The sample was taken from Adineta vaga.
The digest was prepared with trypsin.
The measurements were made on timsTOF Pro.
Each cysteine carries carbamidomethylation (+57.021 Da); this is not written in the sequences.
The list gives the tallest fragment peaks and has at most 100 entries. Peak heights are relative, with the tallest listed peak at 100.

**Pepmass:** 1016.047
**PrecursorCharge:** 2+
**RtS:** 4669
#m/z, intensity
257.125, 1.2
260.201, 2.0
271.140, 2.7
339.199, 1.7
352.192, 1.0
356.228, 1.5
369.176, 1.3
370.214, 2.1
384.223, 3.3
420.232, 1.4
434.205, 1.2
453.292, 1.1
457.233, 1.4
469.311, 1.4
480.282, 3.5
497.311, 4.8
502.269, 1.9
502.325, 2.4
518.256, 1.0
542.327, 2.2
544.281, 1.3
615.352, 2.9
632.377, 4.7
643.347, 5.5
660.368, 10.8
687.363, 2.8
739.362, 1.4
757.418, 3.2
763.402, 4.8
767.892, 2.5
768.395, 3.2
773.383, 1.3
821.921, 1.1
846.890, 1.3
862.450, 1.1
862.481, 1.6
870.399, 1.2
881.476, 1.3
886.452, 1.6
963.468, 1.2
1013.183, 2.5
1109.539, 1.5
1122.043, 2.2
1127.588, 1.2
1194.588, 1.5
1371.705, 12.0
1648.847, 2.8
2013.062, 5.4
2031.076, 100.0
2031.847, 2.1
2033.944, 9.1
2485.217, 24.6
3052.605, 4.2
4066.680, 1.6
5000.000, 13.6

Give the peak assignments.
260.201 → y2+
271.140 → b3+
356.228 → a4+
384.223 → b4+
469.311 → a5+
480.282 → b5-NH3+
497.311 → b5+
502.325 → y4+
632.377 → a6+
643.347 → b6-NH3+
660.368 → b6+
757.418 → b7+
763.402 → y6+
767.892 → y12++
768.395 → y12++ isotope
821.921 → b14++
862.481 → y7+
886.452 → b15++
1127.588 → y9+
1371.705 → y11+
2031.076 → precursor+

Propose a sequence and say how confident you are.
- GNVLLYPFQHVTCLELK: 0.99

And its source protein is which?
PLEKHM2 PH domain-containing protein (EDS130_LOCUS5531, A0A813TXU7, Adineta ricciae), residues 116 to 132; number of other genes with the same peptide: 1.

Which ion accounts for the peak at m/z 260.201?
m/z 260.201 = y2+; the last 2 residues (LK), charge 1+.

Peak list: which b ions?
b3, b4, b5, b6, b7, b14 and b15.